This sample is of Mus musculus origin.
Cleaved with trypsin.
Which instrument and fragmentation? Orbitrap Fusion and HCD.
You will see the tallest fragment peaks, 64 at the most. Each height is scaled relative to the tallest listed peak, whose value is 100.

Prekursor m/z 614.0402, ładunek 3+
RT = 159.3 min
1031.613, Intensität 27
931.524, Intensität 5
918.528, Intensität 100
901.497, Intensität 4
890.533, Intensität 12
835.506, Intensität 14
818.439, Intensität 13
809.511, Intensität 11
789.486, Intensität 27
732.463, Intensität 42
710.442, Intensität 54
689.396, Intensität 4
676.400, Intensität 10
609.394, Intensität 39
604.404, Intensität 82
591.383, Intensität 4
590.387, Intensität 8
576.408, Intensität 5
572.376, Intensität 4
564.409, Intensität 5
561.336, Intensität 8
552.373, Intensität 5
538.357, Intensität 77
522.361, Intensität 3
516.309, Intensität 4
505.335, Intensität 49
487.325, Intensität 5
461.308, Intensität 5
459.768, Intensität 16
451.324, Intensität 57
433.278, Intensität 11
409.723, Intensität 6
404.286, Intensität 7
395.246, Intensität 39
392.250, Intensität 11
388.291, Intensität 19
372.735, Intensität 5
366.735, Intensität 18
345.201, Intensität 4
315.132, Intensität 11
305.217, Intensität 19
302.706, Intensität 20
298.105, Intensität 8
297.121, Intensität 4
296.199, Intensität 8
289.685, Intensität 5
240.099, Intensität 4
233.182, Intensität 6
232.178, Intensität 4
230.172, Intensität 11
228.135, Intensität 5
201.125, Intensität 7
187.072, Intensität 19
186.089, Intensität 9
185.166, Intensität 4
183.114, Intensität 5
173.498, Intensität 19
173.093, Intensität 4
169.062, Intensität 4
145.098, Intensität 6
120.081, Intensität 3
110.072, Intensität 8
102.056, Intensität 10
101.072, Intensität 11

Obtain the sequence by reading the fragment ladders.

The precursor has m/z 614.0402 and charge 3+, which gives a neutral mass of 1839.099 Da.

Take water plus a proton (19.018) as the start and read the y series from the C-terminus:
y1 451.324: +432.306 = K(+304.21)
y2 538.357: +87.033 = S
y3 609.394: +71.037 = A
y4 710.442: +101.048 = T
y5 809.511: +99.069 = V
Difference between MH+ and the last y ion: 1030.60 = an open gap

The b-ion series, read from the N-terminus, with a start of 1.007 (one proton):
b1 392.250: +391.243 = S with the terminal +304.21
b2 505.335: +113.085 = L/I
b3 604.404: +99.069 = V
b4 732.463: +128.059 = Q
b5 789.486: +57.023 = G
b6 918.528: +129.042 = E
b7 1031.613: +113.085 = L/I

The matched peptide is (tmtpro)-SLVQGELVTASK(tmtpro), calculated mass 1839.096 Da. The mass differences alone cannot distinguish L from I.

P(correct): 99%
Interpreted peaks:
  101.072 imm(Q)
  102.056 imm(E)
  145.098 internal TA-CO
  169.062 internal GE-H2O
  173.093 internal TA
  183.114 internal VT-H2O
  186.089 internal QG
  187.072 internal GE
  201.125 internal VT
  228.135 internal VQ
  296.199 y3-H2O++
  297.121 internal QGE-H2O
  305.217 whole tag
  315.132 internal QGE
  392.250 b1
  451.324 y1
  487.325 b2-H2O
  505.335 b2
  538.357 y2
  576.408 a3
  591.383 y3-H2O
  604.404 b3
  609.394 y3
  710.442 y4
  732.463 b4
  789.486 b5
  809.511 y5
  890.533 a6
  901.497 b6-NH3
  918.528 b6
  1031.613 b7